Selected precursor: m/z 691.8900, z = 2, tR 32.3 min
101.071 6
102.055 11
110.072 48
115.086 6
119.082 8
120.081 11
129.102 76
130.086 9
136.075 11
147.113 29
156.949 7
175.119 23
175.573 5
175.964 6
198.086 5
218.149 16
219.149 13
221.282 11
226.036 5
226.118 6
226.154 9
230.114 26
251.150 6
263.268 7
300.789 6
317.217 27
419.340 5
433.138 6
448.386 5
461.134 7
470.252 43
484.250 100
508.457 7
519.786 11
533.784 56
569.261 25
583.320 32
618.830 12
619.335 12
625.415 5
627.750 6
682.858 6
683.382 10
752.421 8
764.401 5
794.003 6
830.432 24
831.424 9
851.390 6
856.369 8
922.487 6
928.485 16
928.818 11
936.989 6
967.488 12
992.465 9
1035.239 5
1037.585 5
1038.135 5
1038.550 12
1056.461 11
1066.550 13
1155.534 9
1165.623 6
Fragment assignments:
H immonium	110.072
F immonium	120.081
y1-H2O	129.102
y1-NH3	130.086
y1	147.113
y2	218.149
y3	317.217
b8^2+	484.250
b9^2+	533.784
b10^2+	583.320
b11^2+	618.830
b5	619.335
precursor-NH3^2+	683.382
b7	830.432
b8	967.488
b9	1066.550
b10	1165.623
Peptide matches: {"MRIFAPNHVVAK": "almost certain, 99%"}
Modifications: none | Elemental formula: C63H103N19O14S | Monoisotopic mass: 1381.7653 Da | Mass error: +0.1 ppm | Cleavages seen: 6 of 11 | Source protein: Large ribosomal subunit protein eL20 (RPL18A, Q02543) | Position in protein: 30-41 | Order not shown by the fragments: M1-A5, P6-N7

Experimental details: The specimen is from Homo sapiens. The sample: strain: HEK293; material: cell lysate; extract: GFP-Trap affinity pull-down. Protein digestion was performed with trypsin. For these measurements the instrument was Q Exactive HF-X and fragmentation was done by HCD.